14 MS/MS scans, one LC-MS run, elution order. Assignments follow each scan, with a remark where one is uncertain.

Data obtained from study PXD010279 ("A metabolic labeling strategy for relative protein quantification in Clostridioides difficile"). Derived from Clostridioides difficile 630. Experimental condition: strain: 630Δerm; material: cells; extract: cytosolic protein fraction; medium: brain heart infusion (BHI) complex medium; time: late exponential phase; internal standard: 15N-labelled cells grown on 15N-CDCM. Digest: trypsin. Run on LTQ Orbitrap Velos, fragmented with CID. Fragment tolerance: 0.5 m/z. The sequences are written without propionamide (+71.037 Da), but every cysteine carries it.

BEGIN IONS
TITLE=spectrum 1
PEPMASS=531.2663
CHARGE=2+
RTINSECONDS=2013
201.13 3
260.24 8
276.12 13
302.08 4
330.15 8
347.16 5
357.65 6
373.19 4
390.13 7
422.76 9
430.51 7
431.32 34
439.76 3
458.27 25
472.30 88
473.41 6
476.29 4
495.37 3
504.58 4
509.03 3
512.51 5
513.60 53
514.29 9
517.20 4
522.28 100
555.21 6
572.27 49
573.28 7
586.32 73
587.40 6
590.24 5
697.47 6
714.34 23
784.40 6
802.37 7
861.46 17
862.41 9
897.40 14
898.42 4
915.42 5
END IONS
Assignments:
- 260.24: y2
- 472.30: y4
- 586.32: y5
- 714.34: y6
- 357.65: y6^2+
- 861.46: y7
- 431.32: y7^2+
- 201.13: b2
- 476.29: b4
- 590.24: b5
- 802.37: b7
- 915.42: b8
- 330.15: b3-H2O
- 458.27: b4-H2O
- 572.27: b5-H2O
- 784.40: b7-H2O
- 897.40: b8-H2O
- 522.28: precursor-H2O^2+
- 473.41: y4 isotope
- 587.40: y5 isotope
- 862.41: y7 isotope
Sequence: EAFQNPDLK (99%)
Elemental formula: C47H72N12O16; Bond coverage: 6 of 8; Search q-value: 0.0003; Protein match: Glucose-6-phosphate isomerase (pgi, Q180C9); Protein positions: 238-246; Organism: Clostridioides difficile; Neutral mass: 1060.518 Da; Order not fixed by the main ion series: E1-A2, P6-D7

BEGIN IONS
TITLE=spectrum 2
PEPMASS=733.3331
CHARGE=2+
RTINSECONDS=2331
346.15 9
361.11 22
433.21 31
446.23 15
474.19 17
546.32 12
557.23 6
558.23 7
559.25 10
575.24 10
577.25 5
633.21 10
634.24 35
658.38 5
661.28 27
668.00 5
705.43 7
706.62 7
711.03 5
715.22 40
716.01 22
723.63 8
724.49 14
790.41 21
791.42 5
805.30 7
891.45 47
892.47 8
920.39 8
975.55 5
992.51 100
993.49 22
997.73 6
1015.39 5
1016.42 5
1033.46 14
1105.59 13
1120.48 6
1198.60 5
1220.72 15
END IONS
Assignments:
- 346.15: y3
- 433.21: y4
- 546.32: y5
- 661.28: y6
- 790.41: y7
- 891.45: y8
- 992.51: y9
- 1105.59: y10
- 1220.72: y11
- 668.00: y12^2+
- 361.11: b3
- 474.19: b4
- 575.24: b5
- 805.30: b7
- 920.39: b8
- 1033.46: b9
- 1120.48: b10
- 975.55: y9-NH3
- 557.23: b5-H2O
- 558.23: b5-NH3
- 658.38: b6-H2O
- 1015.39: b9-H2O
- 446.23: a4 or y8^2+
- 724.49: precursor-H2O^2+
- 791.42: y7 isotope
- 892.47: y8 isotope
- 993.49: y9 isotope
Sequence: MNDITTEDISGNR (99%)
Elemental formula: C57H96N18O25S; Bond coverage: 10 of 12; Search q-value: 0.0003; Protein match: Cell wall protein cwp22 (cwp22, Q183E7); Protein positions: 536-548; Organism: Clostridioides difficile; Neutral mass: 1464.652 Da; Order not fixed by the main ion series: G11-R13

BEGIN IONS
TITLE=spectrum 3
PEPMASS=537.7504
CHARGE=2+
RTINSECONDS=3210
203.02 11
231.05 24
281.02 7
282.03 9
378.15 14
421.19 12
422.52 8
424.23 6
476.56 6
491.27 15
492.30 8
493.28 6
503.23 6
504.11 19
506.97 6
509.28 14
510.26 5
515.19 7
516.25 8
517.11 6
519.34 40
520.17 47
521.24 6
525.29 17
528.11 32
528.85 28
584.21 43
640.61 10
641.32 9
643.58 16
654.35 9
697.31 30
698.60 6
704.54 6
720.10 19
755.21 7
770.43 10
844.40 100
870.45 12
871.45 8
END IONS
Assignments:
- 421.19: y3
- 584.21: y4
- 697.31: y5
- 844.40: y6
- 231.05: b2
- 378.15: b3
- 491.27: b4
- 654.35: b5
- 203.02: a2
- 528.85: precursor-H2O^2+
Sequence: TEFLYMDR (99%)
Elemental formula: C48H71N11O15S; Bond coverage: 4 of 7; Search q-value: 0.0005; Protein match: Phosphoenolpyruvate-protein phosphotransferase (ptsI, Q183J1); Protein positions: 296-303; Organism: Clostridioides difficile; Neutral mass: 1073.486 Da; Order not fixed by the main ion series: T1-E2, M6-R8

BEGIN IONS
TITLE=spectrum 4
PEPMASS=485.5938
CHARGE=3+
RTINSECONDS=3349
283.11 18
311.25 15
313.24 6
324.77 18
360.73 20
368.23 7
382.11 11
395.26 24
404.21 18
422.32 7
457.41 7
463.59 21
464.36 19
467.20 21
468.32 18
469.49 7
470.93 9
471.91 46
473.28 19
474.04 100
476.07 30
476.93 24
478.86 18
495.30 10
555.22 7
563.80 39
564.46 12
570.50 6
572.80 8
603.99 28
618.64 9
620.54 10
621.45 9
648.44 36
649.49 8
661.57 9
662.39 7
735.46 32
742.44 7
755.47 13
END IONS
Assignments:
- 648.44: y5
- 324.77: y5^2+
- 735.46: y6
- 368.23: y6^2+
- 572.80: y10^2+
- 311.25: b2
- 382.11: b3
- 495.30: b4
- 360.73: b6^2+
- 404.21: b7^2+
- 471.91: y8-H2O^2+
- 395.26: b7-H2O^2+
- 283.11: a2
- 649.49: y5 isotope
Sequence: FYALPQSPQLYK (90%)
Elemental formula: C71H103N15O18; Bond coverage: 5 of 11; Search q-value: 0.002; Protein match: Aspartate--tRNA ligase (aspS, Q183H4); Protein positions: 195-206; Organism: Clostridioides difficile; Neutral mass: 1453.760 Da; Order not fixed by the main ion series: F1-Y2, P5-Q6, P8-K12

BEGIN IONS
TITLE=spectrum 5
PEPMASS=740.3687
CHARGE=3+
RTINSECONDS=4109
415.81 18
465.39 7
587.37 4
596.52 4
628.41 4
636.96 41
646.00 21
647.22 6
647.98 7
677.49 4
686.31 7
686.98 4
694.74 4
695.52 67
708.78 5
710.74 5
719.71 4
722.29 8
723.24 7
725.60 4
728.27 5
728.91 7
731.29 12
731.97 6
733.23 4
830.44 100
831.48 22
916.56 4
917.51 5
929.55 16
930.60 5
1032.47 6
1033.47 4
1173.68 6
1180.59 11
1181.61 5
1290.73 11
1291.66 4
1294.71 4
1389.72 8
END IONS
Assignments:
- 733.23: y6
- 830.44: y7
- 415.81: y7^2+
- 929.55: y8
- 465.39: y8^2+
- 596.52: b11^2+
- 1290.73: b12
- 646.00: b12^2+
- 1389.72: b13
- 695.52: b13^2+
- 628.41: y5-H2O
- 587.37: b11-H2O^2+
- 636.96: b12-H2O^2+
- 831.48: y7 isotope
- 930.60: y8 isotope
- 1291.66: b12 isotope
Sequence: SVSIFNNNIDSVVPSDLNER (90%)
Elemental formula: C94H151N27O35; Bond coverage: 4 of 19; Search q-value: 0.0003; Protein match: Uncharacterized protein (CD630_27160, Q183F1); Protein positions: 191-210; Organism: Clostridioides difficile; Neutral mass: 2218.084 Da; Order not fixed by the main ion series: S1-S11, S15-R20

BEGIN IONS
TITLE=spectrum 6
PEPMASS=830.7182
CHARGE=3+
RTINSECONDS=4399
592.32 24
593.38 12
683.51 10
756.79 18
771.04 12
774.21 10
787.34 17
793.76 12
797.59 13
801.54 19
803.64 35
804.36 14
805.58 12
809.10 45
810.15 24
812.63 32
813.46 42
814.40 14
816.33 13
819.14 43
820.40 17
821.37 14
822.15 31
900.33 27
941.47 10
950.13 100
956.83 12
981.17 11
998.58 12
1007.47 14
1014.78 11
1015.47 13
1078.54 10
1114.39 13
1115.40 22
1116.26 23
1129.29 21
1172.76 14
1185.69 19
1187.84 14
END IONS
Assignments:
- 592.32: y5
- 820.40: y7
- 1185.69: y10
- 771.04: y13^2+
- 1007.47: y17^2+
- 1078.54: b9
- 950.13: b16^2+
- 1172.76: b20^2+
- 804.36: b7-NH3
- 1129.29: b19^2+ or y19-H2O^2+
Sequence: TNDFTIEEQNLSDYDIPNFSK (90%)
Elemental formula: C109H160N26O41; Bond coverage: 7 of 20; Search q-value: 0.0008; Protein match: MrfA-like Zn-binding domain-containing protein (CD630_31500, Q184Z0); Protein positions: 360-380; Organism: Clostridioides difficile; Neutral mass: 2489.133 Da; Order not fixed by the main ion series: T1-F4, T5-E8, N10-L11, S12-Y14, D15-I16, P17-S20

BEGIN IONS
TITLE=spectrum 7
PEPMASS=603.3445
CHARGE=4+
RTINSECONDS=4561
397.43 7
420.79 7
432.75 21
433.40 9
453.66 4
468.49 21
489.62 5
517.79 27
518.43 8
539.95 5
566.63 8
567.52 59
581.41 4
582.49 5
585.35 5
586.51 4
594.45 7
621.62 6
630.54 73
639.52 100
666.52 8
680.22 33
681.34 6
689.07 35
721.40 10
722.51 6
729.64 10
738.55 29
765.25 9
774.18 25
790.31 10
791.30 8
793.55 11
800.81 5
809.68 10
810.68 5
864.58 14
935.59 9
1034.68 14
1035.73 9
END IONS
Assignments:
- 639.52: y12^2+
- 689.07: y13^2+
- 738.55: y14^2+
- 809.68: y16^2+
- 581.41: b6
- 793.55: b8
- 935.59: b10
- 468.49: b10^2+
- 1034.68: b11
- 567.52: b12^2+
- 630.54: y12-H2O^2+
- 729.64: y14-H2O^2+
- 432.75: y8^2+ or b9^2+
- 765.25: b16-H2O^2+ or y15-H2O^2+
- 774.18: y15^2+ or b16^2+
- 864.58: y8 or b9
- 1035.73: b11 isotope
Sequence: IAEPIGVIAAVVPTTNPTSTAIFK (90%)
Elemental formula: C111H184N26O33; Bond coverage: 5 of 23; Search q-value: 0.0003; Protein match: Aldehyde-alcohol dehydrogenase (adhE1, Q184F6); Protein positions: 105-128; Organism: Clostridioides difficile; Neutral mass: 2409.349 Da; Order not fixed by the main ion series: I1-G6, V7-I8, P13-K24

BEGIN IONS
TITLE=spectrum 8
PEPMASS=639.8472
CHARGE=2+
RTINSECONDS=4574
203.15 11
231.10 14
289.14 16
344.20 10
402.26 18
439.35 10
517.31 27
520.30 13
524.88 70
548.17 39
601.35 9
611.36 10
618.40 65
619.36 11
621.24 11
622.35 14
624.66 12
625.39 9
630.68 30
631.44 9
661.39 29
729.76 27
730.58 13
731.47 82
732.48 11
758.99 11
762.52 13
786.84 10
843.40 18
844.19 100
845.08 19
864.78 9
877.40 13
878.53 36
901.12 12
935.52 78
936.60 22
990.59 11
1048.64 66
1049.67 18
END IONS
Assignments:
- 289.14: y3
- 402.26: y4
- 517.31: y5
- 618.40: y6
- 731.47: y7
- 878.53: y8
- 935.52: y9
- 1048.64: y10
- 524.88: y10^2+
- 231.10: b2
- 344.20: b3
- 548.17: b5
- 661.39: b6
- 762.52: b7
- 877.40: b8
- 990.59: b9
- 601.35: y6-NH3
- 203.15: a2
- 520.30: a5
- 630.68: precursor-H2O^2+
- 619.36: y6 isotope
- 732.48: y7 isotope
- 936.60: y9 isotope
- 1049.67: y10 isotope
Sequence: MVLGFLTDIGGR (99%)
Elemental formula: C57H95N15O16S; Bond coverage: 8 of 11; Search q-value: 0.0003; Protein match: Phosphoenolpyruvate-protein phosphotransferase (ptsI, Q183J1); Protein positions: 174-185; Organism: Clostridioides difficile; Neutral mass: 1277.680 Da; Order not fixed by the main ion series: M1-V2, G10-R12

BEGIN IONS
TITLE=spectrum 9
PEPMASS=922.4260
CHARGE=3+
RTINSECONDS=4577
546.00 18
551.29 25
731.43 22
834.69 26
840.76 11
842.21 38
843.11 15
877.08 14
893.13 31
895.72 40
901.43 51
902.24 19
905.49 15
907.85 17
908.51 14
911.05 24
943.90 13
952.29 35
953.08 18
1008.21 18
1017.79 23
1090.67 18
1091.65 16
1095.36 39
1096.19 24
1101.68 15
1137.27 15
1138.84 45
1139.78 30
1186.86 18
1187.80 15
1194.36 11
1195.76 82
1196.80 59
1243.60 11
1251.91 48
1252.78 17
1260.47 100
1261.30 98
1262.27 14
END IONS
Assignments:
- 1090.67: y9
- 546.00: y9^2+
- 834.69: y14^2+
- 907.85: y15^2+
- 943.90: y16^2+
- 1095.36: y18^2+
- 1138.84: y19^2+
- 1195.76: y20^2+
- 1260.47: y21^2+
- 840.76: y21^3+
- 1008.21: y17^2+ or b17^2+
- 1091.65: y9 isotope
Sequence: M[+15.9949]VENSCEAFGYELDPEIKDIFTK (90%)
Elemental formula: C122H185N27O42S2; Bond coverage: 8 of 22; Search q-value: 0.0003; Protein match: Formate acetyltransferase (plfB, Q189V5); Protein positions: 110-132; Organism: Clostridioides difficile; Neutral mass: 2764.256 Da; Order not fixed by the main ion series: M1-V2, C6-E7, G10-D14, P15-K23

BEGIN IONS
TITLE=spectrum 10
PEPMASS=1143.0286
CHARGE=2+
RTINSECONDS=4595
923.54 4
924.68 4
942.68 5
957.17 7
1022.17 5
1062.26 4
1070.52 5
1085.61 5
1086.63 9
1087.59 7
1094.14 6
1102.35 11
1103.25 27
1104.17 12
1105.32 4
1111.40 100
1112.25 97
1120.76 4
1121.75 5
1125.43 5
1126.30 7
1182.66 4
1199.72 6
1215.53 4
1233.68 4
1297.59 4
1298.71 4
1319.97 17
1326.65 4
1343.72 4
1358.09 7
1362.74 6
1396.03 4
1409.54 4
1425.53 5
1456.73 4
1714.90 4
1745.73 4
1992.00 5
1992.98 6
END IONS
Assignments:
- 923.54: y7
- 1086.63: y8
- 1215.53: y9
- 1343.72: y10
- 1456.73: y11
- 1714.90: y13
- 942.68: b9
- 1199.72: b11
- 1362.74: b12
- 1745.73: b15
- 1992.00: b17
- 1326.65: y10-NH3
- 1182.66: b11-NH3
- 1087.59: y8 isotope
- 1992.98: b17 isotope
Sequence: AGIVTEEELQEYMDHFVM[+15.9949]K (80%); AGIVTEEELQEYM[+15.9949]DHFVMK (5%)
The doubt is over which residue is modified.
Protein match: Formate acetyltransferase (plfB, Q189V5); Protein positions: 282-300; Organism: Clostridioides difficile; Neutral mass: 2284.043 Da

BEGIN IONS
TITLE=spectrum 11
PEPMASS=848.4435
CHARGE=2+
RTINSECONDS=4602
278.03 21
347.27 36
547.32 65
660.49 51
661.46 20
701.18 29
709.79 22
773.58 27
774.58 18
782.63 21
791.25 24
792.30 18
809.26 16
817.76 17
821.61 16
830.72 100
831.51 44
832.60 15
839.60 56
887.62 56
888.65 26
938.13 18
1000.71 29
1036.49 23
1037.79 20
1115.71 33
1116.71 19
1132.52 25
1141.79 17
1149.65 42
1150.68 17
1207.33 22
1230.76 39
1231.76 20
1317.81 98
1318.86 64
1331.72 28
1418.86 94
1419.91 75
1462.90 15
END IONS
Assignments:
- 347.27: y3
- 547.32: y5
- 660.49: y6
- 773.58: y7
- 887.62: y8
- 1000.71: y9
- 1115.71: y10
- 1230.76: y11
- 1317.81: y12
- 1418.86: y13
- 278.03: b2
- 809.26: b7
- 1036.49: b9
- 1149.65: b10
- 1462.90: b13
- 701.18: y13-H2O^2+
- 782.63: y14-H2O^2+
- 1132.52: b10-NH3
- 1331.72: b12-H2O
- 839.60: precursor-H2O^2+
- 661.46: y6 isotope
- 774.58: y7 isotope
- 888.65: y8 isotope
- 1116.71: y10 isotope
- 1150.68: b10 isotope
- 1231.76: y11 isotope
- 1318.86: y12 isotope
- 1419.91: y13 isotope
Sequence: NYTSDDLNILSILSK (99%)
Elemental formula: C74H122N18O27; Bond coverage: 11 of 14; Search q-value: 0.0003; Protein match: Sporulation stage II, protein E (CD630_26850, Q183C1); Protein positions: 311-325; Organism: Clostridioides difficile; Neutral mass: 1694.872 Da; Order not fixed by the main ion series: N1-Y2, S11-I12, S14-K15

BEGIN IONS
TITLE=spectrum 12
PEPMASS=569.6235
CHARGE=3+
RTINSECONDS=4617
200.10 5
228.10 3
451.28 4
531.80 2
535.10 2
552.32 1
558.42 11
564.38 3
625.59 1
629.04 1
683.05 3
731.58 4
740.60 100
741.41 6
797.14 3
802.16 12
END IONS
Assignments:
- 564.38: y4
- 683.05: y11^2+
- 740.60: y12^2+
- 797.14: y13^2+
- 228.10: b2
- 731.58: y12-H2O^2+
- 200.10: a2
Sequence: NIDDDSIKEILFER (90%)
Elemental formula: C74H119N19O27; Bond coverage: 4 of 13; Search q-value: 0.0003; Protein match: Uncharacterized protein (CD630_27160, Q183F1); Protein positions: 598-611; Organism: Clostridioides difficile; Neutral mass: 1705.849 Da; Order not fixed by the main ion series: D4-I10, L11-R14

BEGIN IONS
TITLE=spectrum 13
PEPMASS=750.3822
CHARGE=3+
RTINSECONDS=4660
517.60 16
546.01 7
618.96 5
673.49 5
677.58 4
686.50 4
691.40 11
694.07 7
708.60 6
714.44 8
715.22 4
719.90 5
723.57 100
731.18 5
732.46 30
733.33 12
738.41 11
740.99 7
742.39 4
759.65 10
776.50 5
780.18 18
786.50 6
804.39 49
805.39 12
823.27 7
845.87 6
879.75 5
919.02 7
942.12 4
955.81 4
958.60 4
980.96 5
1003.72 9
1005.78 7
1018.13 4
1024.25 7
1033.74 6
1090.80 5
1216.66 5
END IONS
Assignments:
- 732.46: y6
- 1033.74: y9
- 517.60: y9^2+
- 546.01: y10^2+
- 723.57: y13^2+
- 780.18: y14^2+
- 919.02: y16^2+
- 691.40: b6
- 804.39: b7
- 1216.66: b11
- 759.65: b14^2+
- 1003.72: b18^2+
- 786.50: b7-H2O
- 776.50: a7
- 733.33: y6 isotope
- 805.39: b7 isotope
Sequence: ELGLFMIPEEGPGFPMFLPK (90%)
Elemental formula: C108H161N21O27S2; Bond coverage: 7 of 19; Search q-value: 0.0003; Protein match: Threonine--tRNA ligase (thrS, Q189B8); Protein positions: 249-268; Organism: Clostridioides difficile; Neutral mass: 2248.125 Da; Order not fixed by the main ion series: E1-L4, F5-M6, P8-E10, P12-F14, P15-L18, P19-K20

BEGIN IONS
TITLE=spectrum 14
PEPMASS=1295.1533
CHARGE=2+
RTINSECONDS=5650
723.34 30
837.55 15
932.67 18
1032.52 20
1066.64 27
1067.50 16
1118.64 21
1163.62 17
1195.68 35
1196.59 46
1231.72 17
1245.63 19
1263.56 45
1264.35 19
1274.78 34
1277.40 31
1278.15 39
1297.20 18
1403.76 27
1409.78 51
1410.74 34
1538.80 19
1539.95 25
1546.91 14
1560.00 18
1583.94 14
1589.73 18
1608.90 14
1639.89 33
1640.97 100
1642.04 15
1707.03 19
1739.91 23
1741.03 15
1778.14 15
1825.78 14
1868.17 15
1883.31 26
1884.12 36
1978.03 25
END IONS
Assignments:
- 723.34: y6
- 1066.64: y9
- 1195.68: y10
- 1409.78: y12
- 1538.80: y13
- 1639.89: y14
- 932.67: b9-H2O
- 1067.50: y9 isotope
- 1410.74: y12 isotope
Sequence: YVLIAM[+15.9949]GSVTETIEETIDYLNAK (90%)
Elemental formula: C115H185N25O40S; Bond coverage: 6 of 22; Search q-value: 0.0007; Protein match: Pyruvate:ferredoxin oxidoreductase (pfo, Q183B6); Protein positions: 271-293; Organism: Clostridioides difficile; Neutral mass: 2588.292 Da; Order not fixed by the main ion series: Y1-V9, T12-I13, E15-I17, D18-K23